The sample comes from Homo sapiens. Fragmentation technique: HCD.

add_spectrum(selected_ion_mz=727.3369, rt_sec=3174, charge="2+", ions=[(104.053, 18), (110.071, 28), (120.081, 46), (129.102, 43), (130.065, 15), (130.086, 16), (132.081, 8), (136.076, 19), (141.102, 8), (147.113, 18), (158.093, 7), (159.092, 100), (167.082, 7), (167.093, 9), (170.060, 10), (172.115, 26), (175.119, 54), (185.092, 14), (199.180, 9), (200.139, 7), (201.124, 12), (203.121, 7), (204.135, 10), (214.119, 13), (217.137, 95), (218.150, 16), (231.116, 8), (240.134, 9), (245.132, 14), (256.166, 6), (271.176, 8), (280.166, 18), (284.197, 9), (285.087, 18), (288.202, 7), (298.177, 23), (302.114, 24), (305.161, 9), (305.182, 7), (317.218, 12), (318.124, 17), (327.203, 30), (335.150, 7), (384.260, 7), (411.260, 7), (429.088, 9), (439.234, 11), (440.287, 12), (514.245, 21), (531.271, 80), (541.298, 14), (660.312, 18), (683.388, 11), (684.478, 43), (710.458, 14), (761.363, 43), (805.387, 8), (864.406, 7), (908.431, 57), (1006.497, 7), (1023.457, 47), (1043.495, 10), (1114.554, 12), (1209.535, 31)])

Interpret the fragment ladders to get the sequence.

Precursor m/z 727.3369, charge 2+, neutral mass 1452.659 Da.

From a start of water plus a proton (19.018), the y ions read from the C-terminal end:
y1 175.119: +156.101 = R
y2 335.150: +160.031 = C(+57.02)
y4 531.271: +196.121 = possibly P + V
y5 660.312: +129.041 = E
y6 761.363: +101.051 = T
y7 908.431: +147.068 = F
y8 1023.457: +115.026 = D
y9 1209.535: +186.078 = W
Delta mass, final y ion to intact peptide (MH+): 244.13 = possibly F + P, or L/I + M

That gives [gap 244.13]WDFTE[gap 196.121]C[+57.0215]R; these steps do not settle the rest.

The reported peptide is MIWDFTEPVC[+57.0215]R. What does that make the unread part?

244.13: MI, 244.125 by calculation
196.121: PV, 196.121 by calculation
Total: 1452.653 Da calculated, 1452.659 Da from the precursor.

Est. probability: 0.99
Peak labels: [(104.053, "immonium M"), (120.081, "immonium F"), (158.093, "y1-NH3"), (159.092, "immonium W"), (175.119, "y1"), (217.137, "a2"), (245.132, "b2"), (302.114, "int. WD"), (318.124, "y2-NH3"), (335.150, "y2"), (514.245, "y4-NH3"), (531.271, "y4"), (660.312, "y5"), (761.363, "y6"), (908.431, "y7"), (1023.457, "y8"), (1209.535, "y9")]